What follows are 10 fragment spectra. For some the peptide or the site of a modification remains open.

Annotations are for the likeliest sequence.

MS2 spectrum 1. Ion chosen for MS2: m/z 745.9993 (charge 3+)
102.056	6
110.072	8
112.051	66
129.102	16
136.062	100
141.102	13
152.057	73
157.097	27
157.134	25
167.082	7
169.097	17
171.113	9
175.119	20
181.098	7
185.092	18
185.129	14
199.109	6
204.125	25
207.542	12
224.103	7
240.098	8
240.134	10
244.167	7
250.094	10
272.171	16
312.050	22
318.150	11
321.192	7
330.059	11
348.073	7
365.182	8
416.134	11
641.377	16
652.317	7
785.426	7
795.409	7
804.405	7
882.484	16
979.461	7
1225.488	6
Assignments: 171.113 (a2), 175.119 (y1), 181.098 (b2-H2O), 199.109 (b2), 321.192 (y6^2+), 641.377 (y6), 785.426 (y8), 882.484 (y9)
Possible sequences:
#1 TPNNRPTS(ph)PQT(ph)PGSPGALQR - 0.35
#2 T(ph)PNNRPTS(ph)PQTPGSPGALQR - 0.25
#3 T(ph)PNNRPTSPQT(ph)PGSPGALQR - 0.10
#4 TPNNRPT(ph)S(ph)PQTPGSPGALQR - 0.10

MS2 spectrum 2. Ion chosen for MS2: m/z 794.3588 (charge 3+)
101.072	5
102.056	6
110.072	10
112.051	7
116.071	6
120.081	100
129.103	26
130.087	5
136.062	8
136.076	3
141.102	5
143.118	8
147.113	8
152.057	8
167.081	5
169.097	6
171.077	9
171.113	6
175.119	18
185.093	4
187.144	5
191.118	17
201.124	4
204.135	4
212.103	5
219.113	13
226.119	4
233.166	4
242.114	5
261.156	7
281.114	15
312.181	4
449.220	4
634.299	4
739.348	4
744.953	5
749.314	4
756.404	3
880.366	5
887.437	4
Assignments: 101.072 (imm Q), 120.081 (imm F), 129.103 (y1-H2O), 130.087 (y1-NH3), 147.113 (y1), 167.081 (PS-H2O internal), 185.093 (PS internal), 191.118 (a2), 201.124 (IS internal), 204.135 (y2), 219.113 (b2), 449.220 (y5), 634.299 (y7), 880.366 (y9)
Possible sequences:
#1 AFISTKPSFS(ph)NLQMDANGGMGK - 0.35
#2 AFISTKPS(ph)FSNLQMDANGGMGK - 0.25
#3 AFIS(ph)TKPSFSNLQMDANGGMGK - 0.20
#4 AFIST(ph)KPSFSNLQMDANGGMGK - 0.10
Protein's organism: Neurospora crassa

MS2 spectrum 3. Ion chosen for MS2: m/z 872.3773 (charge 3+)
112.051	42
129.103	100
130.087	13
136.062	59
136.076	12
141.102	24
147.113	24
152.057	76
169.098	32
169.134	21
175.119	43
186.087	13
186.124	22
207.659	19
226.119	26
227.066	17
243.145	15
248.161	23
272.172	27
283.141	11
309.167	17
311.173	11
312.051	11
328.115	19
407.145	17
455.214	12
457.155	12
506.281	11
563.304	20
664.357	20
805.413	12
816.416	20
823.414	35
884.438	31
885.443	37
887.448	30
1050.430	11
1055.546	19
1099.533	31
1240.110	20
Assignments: 129.103 (y1-H2O), 130.087 (y1-NH3), 147.113 (y1), 248.161 (y2), 816.416 (y8), 887.448 (y9), 1099.533 (y11)
Possible sequences:
#1 S(ph)DT(ph)ENKPVEEVKPDAPAAAEETK - 0.60

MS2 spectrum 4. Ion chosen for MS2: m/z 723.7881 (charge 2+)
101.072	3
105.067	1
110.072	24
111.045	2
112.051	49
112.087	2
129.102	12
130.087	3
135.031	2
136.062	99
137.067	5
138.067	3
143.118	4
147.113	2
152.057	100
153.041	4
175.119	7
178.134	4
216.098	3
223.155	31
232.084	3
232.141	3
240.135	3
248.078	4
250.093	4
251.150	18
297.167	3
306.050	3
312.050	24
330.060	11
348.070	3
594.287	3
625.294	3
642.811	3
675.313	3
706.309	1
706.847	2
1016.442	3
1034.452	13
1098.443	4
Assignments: 110.072 (imm H), 112.087 (imm R-NH3), 175.119 (y1), 223.155 (a2), 232.141 (y2), 251.150 (b2), 594.287 (y6), 1098.443 (y11-H3PO4)
Possible sequences:
#1 HIS(ph)SNSM(ox)SSTSGR - 0.40
#2 HISS(ph)NSM(ox)SSTSGR - 0.25
#3 HISSNS(ph)M(ox)SSTSGR - 0.15
Protein's organism: Neurospora crassa

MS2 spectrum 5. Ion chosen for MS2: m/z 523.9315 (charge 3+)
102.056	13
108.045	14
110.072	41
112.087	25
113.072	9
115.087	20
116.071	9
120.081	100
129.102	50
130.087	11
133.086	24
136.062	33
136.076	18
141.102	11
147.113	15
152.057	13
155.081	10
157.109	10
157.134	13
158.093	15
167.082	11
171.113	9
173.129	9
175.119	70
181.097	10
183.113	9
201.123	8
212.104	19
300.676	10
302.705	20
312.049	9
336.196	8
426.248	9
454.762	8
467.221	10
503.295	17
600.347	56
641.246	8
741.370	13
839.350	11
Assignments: 112.087 (imm R-NH3), 120.081 (imm F), 157.109 (y1-H2O), 158.093 (y1-NH3), 175.119 (y1), 300.676 (y5^2+), 503.295 (y4), 600.347 (y5), 641.246 (b5-H2O), 839.350 (b7-H2O)
Possible sequences:
#1 RFSTS(ph)PTLPNLTR - 0.55
#2 RFS(ph)TSPTLPNLTR - 0.20
#3 RFST(ph)SPTLPNLTR - 0.10
Protein's organism: Neurospora crassa

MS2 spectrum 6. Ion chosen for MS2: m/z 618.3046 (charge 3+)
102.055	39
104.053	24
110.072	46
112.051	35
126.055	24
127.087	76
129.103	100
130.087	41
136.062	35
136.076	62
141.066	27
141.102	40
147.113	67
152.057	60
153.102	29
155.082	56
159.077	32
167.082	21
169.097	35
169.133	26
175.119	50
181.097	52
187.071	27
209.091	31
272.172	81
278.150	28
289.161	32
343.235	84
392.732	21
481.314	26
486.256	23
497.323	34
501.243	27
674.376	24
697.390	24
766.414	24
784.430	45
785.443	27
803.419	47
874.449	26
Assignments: 102.055 (imm E), 129.103 (y1-H2O), 130.087 (y1-NH3), 147.113 (y1), 343.235 (y3), 481.314 (b5-H3PO4), 486.256 (y9^2+), 674.376 (y6), 697.390 (b7-H3PO4), 784.430 (b8-H3PO4), 803.419 (y7), 874.449 (y8)
Possible sequences:
#1 KALS(ph)VSESPAEETTPVK - 0.45
#2 KALSVSES(ph)PAEETTPVK - 0.30
#3 KALSVS(ph)ESPAEETTPVK - 0.25
Protein's organism: Neurospora crassa

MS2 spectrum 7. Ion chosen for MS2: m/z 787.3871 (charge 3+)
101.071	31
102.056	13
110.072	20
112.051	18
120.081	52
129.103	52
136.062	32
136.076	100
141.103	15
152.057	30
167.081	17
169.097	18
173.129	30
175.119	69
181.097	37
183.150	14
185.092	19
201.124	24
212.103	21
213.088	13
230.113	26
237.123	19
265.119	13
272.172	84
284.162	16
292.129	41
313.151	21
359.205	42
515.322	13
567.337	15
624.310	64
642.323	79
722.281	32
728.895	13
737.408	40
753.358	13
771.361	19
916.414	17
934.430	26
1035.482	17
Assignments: 101.071 (imm Q), 102.056 (imm E), 136.076 (imm Y), 141.103 (PA-CO internal), 167.081 (SP-H2O internal), 169.097 (PA internal), 173.129 (SI-CO internal), 175.119 (y1), 185.092 (SP internal), 201.124 (SI internal), 212.103 (TQ-H2O internal), 230.113 (TQ internal), 237.123 (TY-CO internal), 265.119 (TY internal), 272.172 (y2), 313.151 (y6-NH3^2+), 359.205 (y3), 515.322 (b5), 624.310 (y6-H2O), 642.323 (y6), 753.358 (y7-H2O), 771.361 (y7), 916.414 (y8-H2O), 934.430 (y8), 1035.482 (y9)
Possible sequences:
#1 KSSIVS(ph)ITTVTQTYEPADSPR - 0.35
#2 KSSIVSITTVT(ph)QTYEPADSPR - 0.20
#3 KSSIVSITT(ph)VTQTYEPADSPR - 0.15
#4 KSSIVSIT(ph)TVTQTYEPADSPR - 0.15
Protein's organism: Neurospora crassa

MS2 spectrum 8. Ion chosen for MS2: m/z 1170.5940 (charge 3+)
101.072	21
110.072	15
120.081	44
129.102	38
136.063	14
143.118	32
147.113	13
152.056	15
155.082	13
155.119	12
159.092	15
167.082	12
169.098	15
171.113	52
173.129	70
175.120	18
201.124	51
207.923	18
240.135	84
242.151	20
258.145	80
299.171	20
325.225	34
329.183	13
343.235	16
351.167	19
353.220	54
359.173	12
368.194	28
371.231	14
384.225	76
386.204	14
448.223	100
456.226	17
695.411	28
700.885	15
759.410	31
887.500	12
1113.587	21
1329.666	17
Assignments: 101.072 (imm Q), 120.081 (imm F), 129.102 (y1-H2O), 143.118 (a2), 147.113 (y1), 155.082 (PG internal), 171.113 (b2), 173.129 (LS-CO internal), 201.124 (LS internal), 240.135 (b3-H2O), 242.151 (IQ internal), 258.145 (b3), 329.183 (SIQ internal), 343.235 (a4), 351.167 (y3), 353.220 (b4-H2O), 359.173 (PFN internal), 371.231 (b4), 384.225 (y4-CH4SO), 386.204 (NSLA internal), 448.223 (y4), 456.226 (PPFN internal), 695.411 (y7-CH4SO), 700.885 (y13-H3PO4^2+), 759.410 (y7), 887.500 (y8)
Possible sequences:
#1 GLSIQPPFNSLASSLVSEPSS(ph)PSFIKPTIPGM(ox)K - 0.55
#2 GLSIQPPFNSLASSLVSEPSSPS(ph)FIKPTIPGM(ox)K - 0.25

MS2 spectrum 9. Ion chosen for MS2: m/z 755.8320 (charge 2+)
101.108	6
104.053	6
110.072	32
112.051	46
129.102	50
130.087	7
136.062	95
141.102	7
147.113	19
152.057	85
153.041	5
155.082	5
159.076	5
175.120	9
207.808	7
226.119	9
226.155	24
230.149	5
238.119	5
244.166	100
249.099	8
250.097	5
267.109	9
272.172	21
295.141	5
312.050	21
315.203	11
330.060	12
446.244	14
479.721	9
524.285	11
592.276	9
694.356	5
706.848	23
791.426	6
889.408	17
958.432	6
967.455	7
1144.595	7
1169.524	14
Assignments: 101.108 (a1), 104.053 (imm M), 129.102 (y1-H2O), 130.087 (y1-NH3), 147.113 (y1), 226.119 (GPA internal), 226.155 (y2-H2O), 230.149 (b2), 244.166 (y2), 315.203 (y3), 446.244 (y4), 479.721 (y10-H3PO4^2+), 524.285 (b6-H3PO4), 592.276 (y13-H3PO4^2+), 706.848 (p-H3PO4^2+), 889.408 (y9), 958.432 (y10-H3PO4), 967.455 (b11-H3PO4), 1169.524 (b13-H3PO4)
Possible sequences:
#1 KTGPAS(ph)PSGSDMAPK - 0.99
PTMs: phosphorylation on S6; Chemical formula: C59H100N17O25PS; Protein's organism: Neurospora crassa

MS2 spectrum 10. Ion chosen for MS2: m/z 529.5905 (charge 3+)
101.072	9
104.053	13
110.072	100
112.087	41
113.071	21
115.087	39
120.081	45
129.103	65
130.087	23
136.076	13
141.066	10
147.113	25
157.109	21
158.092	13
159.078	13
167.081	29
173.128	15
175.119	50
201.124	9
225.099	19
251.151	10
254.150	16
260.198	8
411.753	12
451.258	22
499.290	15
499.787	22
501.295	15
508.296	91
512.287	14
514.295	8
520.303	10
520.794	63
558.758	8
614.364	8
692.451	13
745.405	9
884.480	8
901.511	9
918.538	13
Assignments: 110.072 (imm H), 129.103 (y1-H2O), 130.087 (y1-NH3), 141.066 (b2-H2O), 147.113 (y1), 159.078 (b2), 254.150 (b3-H2O), 260.198 (y2), 558.758 (b11-H3PO4^2+), 692.451 (y6-H3PO4)
Possible sequences:
#1 SALSHDGES(ph)LHLLK - 0.75
#2 S(ph)ALSHDGESLHLLK - 0.10
Protein's organism: Neurospora crassa

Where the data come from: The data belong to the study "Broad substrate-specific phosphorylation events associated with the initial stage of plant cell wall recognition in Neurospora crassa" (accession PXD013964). Species: Neurospora crassa. The study asks how Neurospora crassa changes protein phosphorylation in the first minutes after sensing plant cell wall-related sugars. Sucrose-grown wild-type mycelium was starved briefly, then shifted for 2 min to D-galacturonic acid plus L-rhamnose, D-glucose, D-xylose, cellobiose or glucomannodextrins, or kept for 1 h without carbon, with 4 biological replicates. Global proteome and IMAC-enriched phosphoproteome were measured label-free. Peptides were produced with trypsin as the protease. Data acquired on Q Exactive.